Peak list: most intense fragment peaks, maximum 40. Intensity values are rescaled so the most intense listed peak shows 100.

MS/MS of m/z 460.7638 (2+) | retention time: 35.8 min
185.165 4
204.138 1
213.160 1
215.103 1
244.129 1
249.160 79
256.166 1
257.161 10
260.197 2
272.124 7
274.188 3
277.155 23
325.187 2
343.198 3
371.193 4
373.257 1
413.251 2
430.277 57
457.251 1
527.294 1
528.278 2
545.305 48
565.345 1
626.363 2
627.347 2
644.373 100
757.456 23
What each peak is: 274.188 (y2) | 373.257 (y3) | 430.277 (y4) | 545.305 (y5) | 644.373 (y6) | 757.456 (y7) | 277.155 (b2) | 257.161 (y2-NH3) | 413.251 (y4-NH3) | 527.294 (y5-H2O) | 528.278 (y5-NH3) | 626.363 (y6-H2O) | 627.347 (y6-NH3) | 249.160 (a2) | 185.165 (int LV-CO) | 213.160 (int LV) | 215.103 (int VD) | 256.166 (int GVV) | 272.124 (int VDG) | 371.193 (int VDGV)
Peptide call: YLVDGVVR
Chance of being right: 0.99
Mods: none; Chemical formula: C42H69N11O12; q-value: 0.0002; Source protein: Phosphoribosylformylglycinamidine synthase subunit PurL (purL, Q8KD17); Protein positions: 144-151; Organism: Chlorobaculum tepidum; Measured neutral mass: 919.513 Da; Order taken from the database: V7-R8

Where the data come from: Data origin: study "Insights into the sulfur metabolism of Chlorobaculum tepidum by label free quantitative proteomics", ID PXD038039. The origin of the sample is Chlorobaculum tepidum TLS. The sample was digested using trypsin. Method used for fragmentation: HCD.